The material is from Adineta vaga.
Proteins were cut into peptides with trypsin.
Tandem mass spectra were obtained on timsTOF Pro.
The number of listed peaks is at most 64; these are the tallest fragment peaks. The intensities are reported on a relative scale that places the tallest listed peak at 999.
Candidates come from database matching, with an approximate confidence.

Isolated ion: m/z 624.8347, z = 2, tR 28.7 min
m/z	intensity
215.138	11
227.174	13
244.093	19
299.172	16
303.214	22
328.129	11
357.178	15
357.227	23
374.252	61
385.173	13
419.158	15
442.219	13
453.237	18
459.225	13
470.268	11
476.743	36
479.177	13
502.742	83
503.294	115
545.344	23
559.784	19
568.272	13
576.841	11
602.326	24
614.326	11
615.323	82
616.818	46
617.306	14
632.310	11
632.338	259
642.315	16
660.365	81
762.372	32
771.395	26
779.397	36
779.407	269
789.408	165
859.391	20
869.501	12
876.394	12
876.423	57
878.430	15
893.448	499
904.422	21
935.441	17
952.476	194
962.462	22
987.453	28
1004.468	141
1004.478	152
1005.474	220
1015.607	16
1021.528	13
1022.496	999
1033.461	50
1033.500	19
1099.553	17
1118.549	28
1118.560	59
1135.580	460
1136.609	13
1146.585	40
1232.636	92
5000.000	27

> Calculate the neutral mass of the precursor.
From (m/z − 1.00728) × 2 we get 1247.655 Da.

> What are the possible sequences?
ILENFEEAKR
How sure: firm

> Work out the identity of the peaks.
1022.50: y8+, 893.45: y7+, 1135.58: y9+, 779.41: y6+, 632.34: y5+, 1005.47: y8-NH3+, 1004.48: y8-H2O+, 503.29: y4+, 502.74: y8-H2O++, 374.25: y3+, 876.42: y7-NH3+, 762.37: y6-NH3+, 1118.55: y9-NH3+, 357.23: y3-NH3+, 303.21: y2+, 244.09: EN internal, 559.78: y9-NH3++, 453.24: b4-NH3+, 357.18: LEN internal, 227.17: b2+, 470.27: b4+, 614.33: y5-H2O+